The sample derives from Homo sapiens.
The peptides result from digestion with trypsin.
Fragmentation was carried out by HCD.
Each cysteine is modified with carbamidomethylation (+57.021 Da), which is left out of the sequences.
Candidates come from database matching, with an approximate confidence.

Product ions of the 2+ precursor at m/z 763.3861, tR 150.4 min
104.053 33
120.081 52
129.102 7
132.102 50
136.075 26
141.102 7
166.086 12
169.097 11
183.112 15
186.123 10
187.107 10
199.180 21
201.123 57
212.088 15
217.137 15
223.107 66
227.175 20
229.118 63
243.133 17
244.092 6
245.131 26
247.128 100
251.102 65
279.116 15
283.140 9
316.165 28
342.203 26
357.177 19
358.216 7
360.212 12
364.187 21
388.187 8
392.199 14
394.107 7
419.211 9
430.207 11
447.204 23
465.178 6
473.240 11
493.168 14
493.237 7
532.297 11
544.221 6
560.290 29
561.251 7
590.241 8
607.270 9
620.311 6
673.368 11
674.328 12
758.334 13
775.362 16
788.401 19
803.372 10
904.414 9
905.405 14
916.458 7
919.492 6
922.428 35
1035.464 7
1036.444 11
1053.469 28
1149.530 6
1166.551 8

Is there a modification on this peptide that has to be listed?
Nope.

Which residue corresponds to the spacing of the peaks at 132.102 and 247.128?
Delta = 115.026; match: aspartate (D) (residue mass 115.027).

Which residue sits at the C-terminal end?
L/I = leucine or isoleucine.

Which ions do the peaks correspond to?
104.053 [imm. M]; 120.081 [imm. F]; 132.102 [y1]; 136.075 [imm. Y]; 141.102 [int(PA-CO)]; 169.097 [int(PA)]; 199.180 [int(LL-CO)]; 217.137 [int(ML-CO)]; 223.107 [a2]; 227.175 [int(LL)]; 229.118 [y2-H2O]; 243.133 [int(LE)]; 244.092 [int(EN)]; 245.131 [int(ML)]; 247.128 [y2]; 251.102 [b2]; 279.116 [int(FM)]; 283.140 [int(NPA)]; 316.165 [int(PAF)]; 342.203 [y3-H2O]; 357.177 [int(LEN)]; 358.216 [int(MLL)]; 360.212 [y3]; 364.187 [b3]; 392.199 [int(FML)]; 430.207 [int(NPAF)]; 447.204 [int(PAFM)]; 473.240 [int(MLLD)]; 560.290 [int(PAFML)]; 590.241 [b5-NH3]; 607.270 [b5]; 673.368 [int(PAFMLL)]; 758.334 [b7-NH3]; 775.362 [b7]; 904.414 [b8-H2O]; 905.405 [b8-NH3]; 919.492 [y8]; 922.428 [b8]; 1035.464 [b9-H2O]; 1036.444 [b9-NH3]; 1053.469 [b9]; 1149.530 [b10-NH3]; 1166.551 [b10]

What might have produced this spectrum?
SYLENPAFMLLDL, 99%

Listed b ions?
b2, b3, b5, b7, b8, b9 and b10.

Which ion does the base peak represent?
m/z 247.128 is y2: the last 2 residues (DL), charge 1+.

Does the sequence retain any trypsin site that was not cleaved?
There are none.

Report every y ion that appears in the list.
y1, y2, y3 and y8.